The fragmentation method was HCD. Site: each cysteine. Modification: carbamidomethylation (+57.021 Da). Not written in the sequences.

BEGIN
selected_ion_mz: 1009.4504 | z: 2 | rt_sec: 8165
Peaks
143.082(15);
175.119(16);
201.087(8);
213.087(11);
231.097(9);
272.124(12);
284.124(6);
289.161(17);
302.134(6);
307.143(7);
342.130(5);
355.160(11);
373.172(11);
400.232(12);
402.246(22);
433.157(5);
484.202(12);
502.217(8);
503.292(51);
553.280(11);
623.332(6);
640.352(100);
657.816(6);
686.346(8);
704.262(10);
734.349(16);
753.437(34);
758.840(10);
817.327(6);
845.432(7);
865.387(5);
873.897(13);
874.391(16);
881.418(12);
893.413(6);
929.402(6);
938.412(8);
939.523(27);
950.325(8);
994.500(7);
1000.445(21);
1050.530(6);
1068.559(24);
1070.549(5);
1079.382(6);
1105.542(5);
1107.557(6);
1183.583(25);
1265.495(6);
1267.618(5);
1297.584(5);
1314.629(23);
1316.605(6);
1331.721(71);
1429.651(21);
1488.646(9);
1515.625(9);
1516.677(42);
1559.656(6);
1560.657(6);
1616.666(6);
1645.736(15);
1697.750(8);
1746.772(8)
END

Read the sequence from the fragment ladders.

The precursor, m/z 1009.4504 with charge state 2+, has neutral mass 2016.886 Da.

For the y series, read from the C-terminus and start from water plus a proton (19.018):
y1 175.119: +156.101 = R
y2 289.161: +114.042 = N
y3 402.246: +113.085 = L/I
y4 503.292: +101.046 = T
y5 640.352: +137.060 = H
y6 753.437: +113.085 = L/I
y7 939.523: +186.086 = W
y8 1068.559: +129.036 = E
y9 1183.583: +115.024 = D
y10 1314.629: +131.046 = M
y11 1429.651: +115.022 = D
y12 1516.677: +87.026 = S
y13 1645.736: +129.059 = E
y14 1746.772: +101.036 = T
Remaining mass between the last y ion and MH+: 271.12 = a gap consistent with D + R

b series, read from the N-terminus, starting from a proton (1.007):
b2 143.082: +142.075 = a gap consistent with A + A
b3 272.124: +129.042 = E
b4 373.172: +101.048 = T
b5 502.217: +129.045 = E
b 1079.382: +577.165 = a gap that this step does not resolve
b 1616.666: +537.284 = a gap that this step does not resolve
Delta mass, final b ion to full peptide (MH+ minus water): 383.22 = a gap that this step does not resolve

Putting the steps together: <142.075>ETESDMDEWLHTLNR. This is not a full sequence. L is written for L/I.

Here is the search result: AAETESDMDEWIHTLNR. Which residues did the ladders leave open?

142.075: AA, 142.074 by calculation
Total: 2016.885 Da calculated, 2016.886 Da from the precursor.

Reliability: confident
Assignments:
- 640.35: y(5)+
- 503.29: y(4)+
- 1516.68: y(12)+
- 753.44: y(6)+
- 939.52: y(7)+
- 1183.58: y(9)+
- 1068.56: y(8)+
- 1314.63: y(10)+
- 402.25: y(3)+
- 1429.65: y(11)+
- 1000.45: parent-H2O++
- 289.16: y(2)+
- 175.12: y(1)+
- 874.39: y(14)++ iso1
- 1645.74: y(13)+
- 143.08: b(2)+
- 873.90: y(14)++
- 484.20: b(5)-H2O+
- 272.12: b(3)+
- 373.17: b(4)+
- 355.16: b(4)-H2O+
- 213.09: int(ET-H2O)
- 758.84: y(12)++
- 231.10: int(ET)
- 201.09: int(AE)
- 502.22: b(5)+
- 1746.77: y(14)+
- 938.41: y(15)++
- 284.12: int(AET-H2O)
- 623.33: y(5)-NH3+
- 302.13: int(AET)
- 657.82: y(10)++
- 929.40: y(15)-H2O++
- 1079.38: b(10)+
- 1616.67: b(14)+
- 1297.58: y(10)-NH3+
- 433.16: int(TESD)